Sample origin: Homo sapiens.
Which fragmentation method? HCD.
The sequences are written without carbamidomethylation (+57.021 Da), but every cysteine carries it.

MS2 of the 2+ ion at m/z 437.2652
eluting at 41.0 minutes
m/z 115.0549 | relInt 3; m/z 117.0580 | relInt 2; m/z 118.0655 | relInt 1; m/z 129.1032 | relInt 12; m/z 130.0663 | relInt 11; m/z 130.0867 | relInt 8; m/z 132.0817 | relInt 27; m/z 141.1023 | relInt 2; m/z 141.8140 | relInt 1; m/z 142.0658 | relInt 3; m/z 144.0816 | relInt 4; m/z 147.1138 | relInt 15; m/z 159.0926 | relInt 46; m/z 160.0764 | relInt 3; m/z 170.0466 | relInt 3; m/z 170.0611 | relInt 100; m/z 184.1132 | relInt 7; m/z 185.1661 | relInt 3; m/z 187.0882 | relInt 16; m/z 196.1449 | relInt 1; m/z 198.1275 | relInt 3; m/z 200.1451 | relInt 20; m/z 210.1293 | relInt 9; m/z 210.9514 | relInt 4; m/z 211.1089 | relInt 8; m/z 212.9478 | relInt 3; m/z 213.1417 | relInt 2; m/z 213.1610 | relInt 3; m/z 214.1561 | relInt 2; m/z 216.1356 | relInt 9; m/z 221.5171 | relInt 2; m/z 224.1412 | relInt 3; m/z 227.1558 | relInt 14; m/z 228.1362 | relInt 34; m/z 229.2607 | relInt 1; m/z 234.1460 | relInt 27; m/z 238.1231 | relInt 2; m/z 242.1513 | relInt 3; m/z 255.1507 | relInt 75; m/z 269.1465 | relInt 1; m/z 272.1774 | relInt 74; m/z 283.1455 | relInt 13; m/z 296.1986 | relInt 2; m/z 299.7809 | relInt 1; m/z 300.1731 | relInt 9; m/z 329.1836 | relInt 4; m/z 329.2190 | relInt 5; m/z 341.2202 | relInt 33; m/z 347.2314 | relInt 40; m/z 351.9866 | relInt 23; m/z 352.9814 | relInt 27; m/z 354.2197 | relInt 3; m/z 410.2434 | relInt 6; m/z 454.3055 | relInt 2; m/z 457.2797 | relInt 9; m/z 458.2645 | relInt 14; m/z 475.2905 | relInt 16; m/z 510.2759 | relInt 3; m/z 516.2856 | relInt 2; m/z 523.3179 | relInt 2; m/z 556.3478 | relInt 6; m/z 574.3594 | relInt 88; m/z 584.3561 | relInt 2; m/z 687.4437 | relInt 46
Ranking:
1. WIVQLSK: confident, 99%
Chemical formula: C42H68N10O10
Precursor error: +4.4 ppm
Intensity explained: 55%
Measured neutral mass: 872.516 Da
Residues whose order the peaks leave open: none
Peak labels:
m/z 115.0549 | relInt 3 | ion ?; m/z 117.0580 | relInt 2 | ion ?; m/z 118.0655 | relInt 1 | ion ?; m/z 129.1032 | relInt 12 | ion y1-H2O; m/z 130.0663 | relInt 11 | ion ?; m/z 130.0867 | relInt 8 | ion y1-NH3; m/z 132.0817 | relInt 27 | ion ?; m/z 141.1023 | relInt 2 | ion ?; m/z 141.8140 | relInt 1 | ion ?; m/z 142.0658 | relInt 3 | ion ?; m/z 144.0816 | relInt 4 | ion ?; m/z 147.1138 | relInt 15 | ion y1; m/z 159.0926 | relInt 46 | ion W immonium; m/z 160.0764 | relInt 3 | ion ?; m/z 170.0466 | relInt 3 | ion ?; m/z 170.0611 | relInt 100 | ion ?; m/z 184.1132 | relInt 7 | ion ?; m/z 185.1661 | relInt 3 | ion internal-IV-CO; m/z 187.0882 | relInt 16 | ion ?; m/z 196.1449 | relInt 1 | ion ?; m/z 198.1275 | relInt 3 | ion ?; m/z 200.1451 | relInt 20 | ion ?; m/z 210.1293 | relInt 9 | ion ?; m/z 210.9514 | relInt 4 | ion ?; m/z 211.1089 | relInt 8 | ion ?; m/z 212.9478 | relInt 3 | ion ?; m/z 213.1417 | relInt 2 | ion ?; m/z 213.1610 | relInt 3 | ion internal-IV; m/z 214.1561 | relInt 2 | ion internal-QL-CO; m/z 216.1356 | relInt 9 | ion y2-H2O; m/z 221.5171 | relInt 2 | ion ?; m/z 224.1412 | relInt 3 | ion ?; m/z 227.1558 | relInt 14 | ion ?; m/z 228.1362 | relInt 34 | ion internal-VQ; m/z 229.2607 | relInt 1 | ion ?; m/z 234.1460 | relInt 27 | ion y2; m/z 238.1231 | relInt 2 | ion ?; m/z 242.1513 | relInt 3 | ion internal-QL; m/z 255.1507 | relInt 75 | ion ?; m/z 269.1465 | relInt 1 | ion ?; m/z 272.1774 | relInt 74 | ion a2; m/z 283.1455 | relInt 13 | ion ?; m/z 296.1986 | relInt 2 | ion ?; m/z 299.7809 | relInt 1 | ion ?; m/z 300.1731 | relInt 9 | ion b2; m/z 329.1836 | relInt 4 | ion internal-QLS; m/z 329.2190 | relInt 5 | ion y3-H2O; m/z 341.2202 | relInt 33 | ion internal-IVQ; m/z 347.2314 | relInt 40 | ion y3; m/z 351.9866 | relInt 23 | ion ?; m/z 352.9814 | relInt 27 | ion ?; m/z 354.2197 | relInt 3 | ion ?; m/z 410.2434 | relInt 6 | ion ?; m/z 454.3055 | relInt 2 | ion internal-IVQL; m/z 457.2797 | relInt 9 | ion y4-H2O; m/z 458.2645 | relInt 14 | ion y4-NH3; m/z 475.2905 | relInt 16 | ion y4; m/z 510.2759 | relInt 3 | ion b4-NH3; m/z 516.2856 | relInt 2 | ion ?; m/z 523.3179 | relInt 2 | ion ?; m/z 556.3478 | relInt 6 | ion y5-H2O; m/z 574.3594 | relInt 88 | ion y5; m/z 584.3561 | relInt 2 | ion ?; m/z 687.4437 | relInt 46 | ion y6